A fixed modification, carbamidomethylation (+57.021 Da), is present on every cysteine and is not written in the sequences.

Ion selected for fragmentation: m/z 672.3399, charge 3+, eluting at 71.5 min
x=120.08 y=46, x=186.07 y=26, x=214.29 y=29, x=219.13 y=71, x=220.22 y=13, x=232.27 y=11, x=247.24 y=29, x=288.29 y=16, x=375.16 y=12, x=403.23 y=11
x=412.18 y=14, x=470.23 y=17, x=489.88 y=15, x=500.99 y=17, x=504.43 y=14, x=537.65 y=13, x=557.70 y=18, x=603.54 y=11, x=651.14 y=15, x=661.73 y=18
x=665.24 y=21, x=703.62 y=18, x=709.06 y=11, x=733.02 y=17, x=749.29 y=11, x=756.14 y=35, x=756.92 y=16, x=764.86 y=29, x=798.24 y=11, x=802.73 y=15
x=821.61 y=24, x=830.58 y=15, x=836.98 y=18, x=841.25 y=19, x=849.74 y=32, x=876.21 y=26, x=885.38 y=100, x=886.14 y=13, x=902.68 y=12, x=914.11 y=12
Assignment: VFAGLQAMHEEVEATGLGR (confidence 99%)
Calculated monoisotopic mass: 2013.9942 Da | Precursor mass error: +1.8 ppm | Share of listed intensity explained: 46% | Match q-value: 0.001 | Observed mass: 2013.998 Da | Residues whose order the peaks leave open: V1-F2, G4-L5, Q6-A7, M8-E11, E13-L17, G18-R19
Fragment annotation: 885.38 y17++, 219.13 a2, 120.08 imm F, 849.74 y16++, 214.29 y2-H2O, 247.24 b2, 764.86 y14++, 665.24 y12++, 703.62 y7, 802.73 y8, 232.27 y2

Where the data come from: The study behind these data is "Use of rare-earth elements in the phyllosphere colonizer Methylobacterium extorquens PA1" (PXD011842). This one is from Methylorubrum extorquens PA1. Recorded for this sample: strain: PA1; material: bacterial cells. The peptides come from proteins digested with trypsin. Instrument and fragmentation method: Orbitrap Fusion, HCD. Fragments were measured at unit resolution, so match them within 0.5 m/z.